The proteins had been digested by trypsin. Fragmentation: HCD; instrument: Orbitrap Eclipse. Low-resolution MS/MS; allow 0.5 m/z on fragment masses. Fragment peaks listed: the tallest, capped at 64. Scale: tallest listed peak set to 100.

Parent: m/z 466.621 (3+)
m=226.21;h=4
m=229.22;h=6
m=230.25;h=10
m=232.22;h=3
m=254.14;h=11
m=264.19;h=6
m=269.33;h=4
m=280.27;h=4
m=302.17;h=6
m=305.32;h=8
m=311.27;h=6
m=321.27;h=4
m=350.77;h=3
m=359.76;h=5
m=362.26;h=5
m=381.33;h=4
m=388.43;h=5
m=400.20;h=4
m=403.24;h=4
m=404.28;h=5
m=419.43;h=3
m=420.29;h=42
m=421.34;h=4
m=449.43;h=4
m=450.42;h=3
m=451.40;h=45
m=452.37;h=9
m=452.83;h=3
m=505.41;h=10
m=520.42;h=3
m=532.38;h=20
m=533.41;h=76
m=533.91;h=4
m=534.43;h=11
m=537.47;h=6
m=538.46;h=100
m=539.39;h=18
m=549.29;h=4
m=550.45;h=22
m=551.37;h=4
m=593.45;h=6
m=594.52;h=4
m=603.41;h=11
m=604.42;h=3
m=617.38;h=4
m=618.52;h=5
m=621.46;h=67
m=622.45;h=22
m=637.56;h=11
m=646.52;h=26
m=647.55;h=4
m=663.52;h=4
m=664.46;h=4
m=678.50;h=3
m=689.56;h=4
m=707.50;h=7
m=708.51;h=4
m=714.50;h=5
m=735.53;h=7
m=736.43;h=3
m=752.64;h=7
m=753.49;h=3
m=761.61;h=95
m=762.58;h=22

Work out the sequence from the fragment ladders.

With a charge of 3+, the precursor at m/z 466.621 amounts to 1396.841 Da as a neutral molecule.

y series | from C-terminus | start H2O + H+ (19.018):
y1 451.40: +432.38 = K(+304.21)
y2 538.46: +87.06 = S
y3 637.56: +99.10 = V
y4 752.64: +115.08 = D
From the final y ion to the whole peptide (MH+): 645.21 = an unassigned stretch

b series | from N-terminus | start H+ (1.007):
b1 420.29: +419.28 = D with the terminal +304.21
b2 533.41: +113.12 = L/I
b3 646.52: +113.11 = L/I
b4 761.61: +115.09 = D
MH+ - H2O - last b ion: 618.23 = a gap that could be K(+304.21) + W

Calculated mass 1396.842 Da; matched peptide [+304.2071]-DLLDVSK[+304.2071]. Telling L from I takes more than these masses.

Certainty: 99%
Peak assignments:
- 451.40: y1
- 538.46: y2
- 637.56: y3
- 752.64: y4
- 420.29: b1
- 533.41: b2
- 646.52: b3
- 761.61: b4
- 520.42: y2-H2O
- 505.41: a2
- 618.52: a3
- 421.34: b1 M+1
- 452.37: y1 M+1
- 539.39: y2 M+1
- 647.55: b3 M+1
- 753.49: y4 M+1
- 762.58: b4 M+1